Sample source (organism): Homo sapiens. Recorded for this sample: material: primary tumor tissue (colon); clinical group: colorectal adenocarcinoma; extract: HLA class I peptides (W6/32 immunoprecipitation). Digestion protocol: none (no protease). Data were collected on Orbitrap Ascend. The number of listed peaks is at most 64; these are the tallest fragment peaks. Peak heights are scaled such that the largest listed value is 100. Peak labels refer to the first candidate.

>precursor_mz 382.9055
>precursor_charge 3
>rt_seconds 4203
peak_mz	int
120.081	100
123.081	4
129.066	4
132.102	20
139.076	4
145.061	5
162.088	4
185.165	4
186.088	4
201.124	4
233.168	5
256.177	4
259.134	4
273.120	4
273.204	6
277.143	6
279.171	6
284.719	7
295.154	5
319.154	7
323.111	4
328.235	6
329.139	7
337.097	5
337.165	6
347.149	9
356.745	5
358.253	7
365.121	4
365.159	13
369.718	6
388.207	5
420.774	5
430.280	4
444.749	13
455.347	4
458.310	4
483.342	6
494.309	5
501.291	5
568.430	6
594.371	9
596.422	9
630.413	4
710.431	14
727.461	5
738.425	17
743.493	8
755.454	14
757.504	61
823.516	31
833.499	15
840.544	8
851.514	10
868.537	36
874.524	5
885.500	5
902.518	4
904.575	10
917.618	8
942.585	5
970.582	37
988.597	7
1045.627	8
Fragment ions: 132.102 [y1+ +L]; 279.171 [y2+ +F]; 256.177 [b2+ +RV]; 483.342 [b4+ +KV]; 596.422 [b5+ +I]; 868.537 [b8+ +SGQ]; 120.081 [b2-NH3++]; 233.168 [b4-H2O++]; 851.514 [b8-NH3+]; 455.347 [a4+]; 568.430 [a5+]; 840.544 [a8+]; 273.120 [internal-SGQ]
Proposed sequence: RVKVISGQFL [98%]
Mods: none; Monoisotopic mass: 1145.6921 Da; Precursor error: +2.3 ppm; Matched intensity: 33%; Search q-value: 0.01; Species: Homo sapiens; Neutral mass: 1145.695 Da; Order not shown by the fragments: R1-V2, K3-V4, S6-Q8